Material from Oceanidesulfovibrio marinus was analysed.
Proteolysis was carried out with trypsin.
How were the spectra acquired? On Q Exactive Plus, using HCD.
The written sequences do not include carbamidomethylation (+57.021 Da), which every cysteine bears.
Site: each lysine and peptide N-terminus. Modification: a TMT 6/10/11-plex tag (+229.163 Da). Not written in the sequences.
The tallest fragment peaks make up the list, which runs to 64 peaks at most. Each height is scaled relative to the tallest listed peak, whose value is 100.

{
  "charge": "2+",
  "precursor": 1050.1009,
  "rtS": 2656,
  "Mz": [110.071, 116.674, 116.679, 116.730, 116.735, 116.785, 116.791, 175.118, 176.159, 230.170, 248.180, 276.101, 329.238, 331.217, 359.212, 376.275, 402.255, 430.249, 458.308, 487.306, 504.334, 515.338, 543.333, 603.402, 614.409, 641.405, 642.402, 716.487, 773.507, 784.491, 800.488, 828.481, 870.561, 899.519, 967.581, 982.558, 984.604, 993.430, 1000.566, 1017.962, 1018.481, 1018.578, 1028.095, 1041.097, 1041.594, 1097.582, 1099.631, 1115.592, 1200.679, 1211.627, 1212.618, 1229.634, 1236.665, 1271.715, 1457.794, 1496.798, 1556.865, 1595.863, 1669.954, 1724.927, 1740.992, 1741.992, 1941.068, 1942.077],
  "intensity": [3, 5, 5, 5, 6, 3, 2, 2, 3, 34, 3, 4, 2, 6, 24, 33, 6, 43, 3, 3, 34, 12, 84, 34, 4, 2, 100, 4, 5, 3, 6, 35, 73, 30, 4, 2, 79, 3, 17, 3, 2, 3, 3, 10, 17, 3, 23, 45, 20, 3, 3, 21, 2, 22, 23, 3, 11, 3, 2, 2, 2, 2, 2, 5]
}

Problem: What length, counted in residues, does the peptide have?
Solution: 15 residues in total.

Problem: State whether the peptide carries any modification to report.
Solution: Yes, this peptide has deamidation on N8.

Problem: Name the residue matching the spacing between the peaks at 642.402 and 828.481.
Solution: A difference of 186.079 is observed; it matches tryptophan (W), residue mass 186.079.

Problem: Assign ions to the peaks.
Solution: y1 +K = 376.275, y2 +Q = 504.334, y3 +V = 603.402, y4 +I = 716.487, y5 +G = 773.507, y6 +P = 870.561, y7 +N = 984.604, y8 +N[+0.9840] = 1099.631, y9 +T = 1200.679, y10 +A = 1271.715, y11 +W = 1457.794, y12 +V = 1556.865, y13 +I = 1669.954, y14 +A = 1740.992, b1 +E = 359.212, b2 +A = 430.249, b3 +I = 543.333, b4 +V = 642.402, b5 +W = 828.481, b6 +A = 899.519, b7 +T = 1000.566, b8 +N[+0.9840] = 1115.592, b9 +N = 1229.634, b12 +PGI = 1496.798, b13 +V = 1595.863, y2-NH3 = 487.306, y7-NH3 = 967.581, b7-H2O = 982.558, b8-H2O = 1097.582, b9-H2O = 1211.627, b9-NH3 = 1212.618, a1 = 331.217, a2 = 402.255, a3 = 515.338, a4 = 614.409, a5 = 800.488, p-H2O++ = 1041.097, p-NH3++ = 1041.594, cleaved tag = 230.170, y14 iso1 = 1741.992

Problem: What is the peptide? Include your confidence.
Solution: EAIVWATN[+0.9840]NPGIVQK
Confidence in the match: almost certain
Other possibilities: -

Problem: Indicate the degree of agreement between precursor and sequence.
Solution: Theoretical m/z 1050.0987; mass error +2.1 ppm.

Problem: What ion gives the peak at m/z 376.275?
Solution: m/z 376.275 is y1: the last residue (K), charge 1+.